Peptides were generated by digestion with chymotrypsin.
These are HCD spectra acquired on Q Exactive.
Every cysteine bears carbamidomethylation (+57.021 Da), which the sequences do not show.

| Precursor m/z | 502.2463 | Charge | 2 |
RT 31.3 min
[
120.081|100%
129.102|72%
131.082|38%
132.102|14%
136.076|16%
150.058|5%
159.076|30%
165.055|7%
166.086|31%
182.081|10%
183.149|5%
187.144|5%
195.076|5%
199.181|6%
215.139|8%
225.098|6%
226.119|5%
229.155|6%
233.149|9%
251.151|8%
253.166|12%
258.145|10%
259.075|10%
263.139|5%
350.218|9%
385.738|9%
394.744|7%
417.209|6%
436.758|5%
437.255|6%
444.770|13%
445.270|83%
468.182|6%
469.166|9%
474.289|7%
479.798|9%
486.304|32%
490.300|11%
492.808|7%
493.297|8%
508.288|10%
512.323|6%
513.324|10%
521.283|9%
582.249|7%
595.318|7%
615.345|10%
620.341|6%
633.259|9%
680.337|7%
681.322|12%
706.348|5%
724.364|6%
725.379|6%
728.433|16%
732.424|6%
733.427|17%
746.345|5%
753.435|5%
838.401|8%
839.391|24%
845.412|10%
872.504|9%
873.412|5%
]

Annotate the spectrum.
166.086: y1, 633.259: y5, 746.345: y6, 845.412: y7, 159.076: b2, 258.145: b3, 508.288: b5, 595.318: b6, 724.364: b7, 838.401: b8, 706.348: b7-H2O, 131.082: a2, 350.218: internal-VIH, 468.182: internal-HSEN, 120.081: imm(F)

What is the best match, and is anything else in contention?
{"SAVIHSENF": 0.99}

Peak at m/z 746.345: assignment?
m/z 746.345 is assigned as y6, that is, the last 6 residues (IHSENF), charge 1+.